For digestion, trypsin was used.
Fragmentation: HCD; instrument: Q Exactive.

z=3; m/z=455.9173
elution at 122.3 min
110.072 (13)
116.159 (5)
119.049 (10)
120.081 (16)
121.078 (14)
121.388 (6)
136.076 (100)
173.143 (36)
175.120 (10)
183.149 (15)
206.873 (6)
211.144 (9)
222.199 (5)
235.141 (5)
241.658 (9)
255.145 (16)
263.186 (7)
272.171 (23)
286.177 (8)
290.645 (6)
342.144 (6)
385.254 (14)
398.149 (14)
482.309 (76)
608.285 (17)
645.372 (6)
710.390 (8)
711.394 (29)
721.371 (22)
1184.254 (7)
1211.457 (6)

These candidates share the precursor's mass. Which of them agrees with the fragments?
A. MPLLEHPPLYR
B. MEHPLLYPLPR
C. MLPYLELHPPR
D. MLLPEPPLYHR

The peptide is MEHPLLYPLPR (B).

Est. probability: 0.99
Labelled peaks:
  110.072 immonium H
  136.076 immonium Y
  175.120 y1
  183.149 PL-CO internal
  211.144 PL internal
  241.658 y4++
  255.145 y2-NH3
  272.171 y2
  385.254 y3
  398.149 b3
  482.309 y4
  608.285 b5
  645.372 y5
  721.371 b6